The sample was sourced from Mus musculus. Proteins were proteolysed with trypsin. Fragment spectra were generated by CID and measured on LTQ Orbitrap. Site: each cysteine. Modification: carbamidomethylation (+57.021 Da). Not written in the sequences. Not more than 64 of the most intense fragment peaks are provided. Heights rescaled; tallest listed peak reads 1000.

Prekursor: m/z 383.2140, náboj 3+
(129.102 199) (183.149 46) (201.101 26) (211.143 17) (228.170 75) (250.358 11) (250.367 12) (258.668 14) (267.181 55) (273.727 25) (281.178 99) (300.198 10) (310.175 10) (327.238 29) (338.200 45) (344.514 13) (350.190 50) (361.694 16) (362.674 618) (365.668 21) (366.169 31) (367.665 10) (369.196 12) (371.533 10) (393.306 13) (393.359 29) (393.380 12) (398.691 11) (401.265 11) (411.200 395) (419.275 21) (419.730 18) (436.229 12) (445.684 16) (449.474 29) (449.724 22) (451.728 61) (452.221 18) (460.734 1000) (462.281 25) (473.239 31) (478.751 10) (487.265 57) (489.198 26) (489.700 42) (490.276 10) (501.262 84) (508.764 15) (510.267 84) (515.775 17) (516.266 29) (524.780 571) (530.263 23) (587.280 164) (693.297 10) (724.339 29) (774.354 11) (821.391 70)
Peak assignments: [(310.175, "y2"), (473.239, "y3"), (587.280, "y4"), (724.339, "y5"), (362.674, "y5 2+"), (821.391, "y6"), (411.200, "y6 2+"), (460.734, "y7 2+"), (524.780, "y8 2+"), (350.190, "y8 3+"), (228.170, "b2"), (327.238, "b3"), (281.178, "b5 2+"), (338.200, "b6 2+"), (419.730, "b7 2+"), (501.262, "b8 2+"), (129.102, "y1-H2O"), (452.221, "y7-NH3 2+"), (516.266, "y8-NH3 2+"), (211.143, "b2-NH3"), (462.281, "KVPH internal")]
Proposed sequence: VKVPHNYYK (confidence 99%)
Modified residues: none; Elemental formula: C55H82N14O13; Error: +1.4 ppm; Matched intensity: 81%; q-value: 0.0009; Taxon: Mus musculus; Order not shown by the fragments: none